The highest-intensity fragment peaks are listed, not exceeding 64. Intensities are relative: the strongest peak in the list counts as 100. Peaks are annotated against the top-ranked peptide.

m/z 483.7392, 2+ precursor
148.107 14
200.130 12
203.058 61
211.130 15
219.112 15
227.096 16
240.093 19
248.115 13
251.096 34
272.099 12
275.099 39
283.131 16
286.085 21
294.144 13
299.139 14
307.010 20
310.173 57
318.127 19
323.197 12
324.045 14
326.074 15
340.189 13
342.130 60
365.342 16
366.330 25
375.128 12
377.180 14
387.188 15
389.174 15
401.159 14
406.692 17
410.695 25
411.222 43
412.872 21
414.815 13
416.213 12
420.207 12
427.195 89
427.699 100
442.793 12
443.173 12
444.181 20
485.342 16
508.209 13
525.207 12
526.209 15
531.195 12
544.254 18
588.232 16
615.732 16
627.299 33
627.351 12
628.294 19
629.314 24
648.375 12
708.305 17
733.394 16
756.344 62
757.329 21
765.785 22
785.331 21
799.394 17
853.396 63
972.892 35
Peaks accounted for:
- 427.20: y7++
- 853.40: y7
- 756.34: y6
- 342.13: int PED
- 310.17: y2
- 411.22: y3
- 627.30: y5
- 318.13: int DTT
- 340.19: b3
Matches:
1) LPEDTTYK, fairly confident, 95%
Elemental formula: C43H67N9O16 | Error: -7.0 ppm | Intensity explained: 29% | Bonds covered: 5 of 7 | Residues whose order the peaks leave open: D4-T5, Y7-K8

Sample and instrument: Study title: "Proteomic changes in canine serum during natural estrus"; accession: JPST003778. Sample conditions: organism: Canis lupus familiaris; material: serum. Proteolysis: trypsin.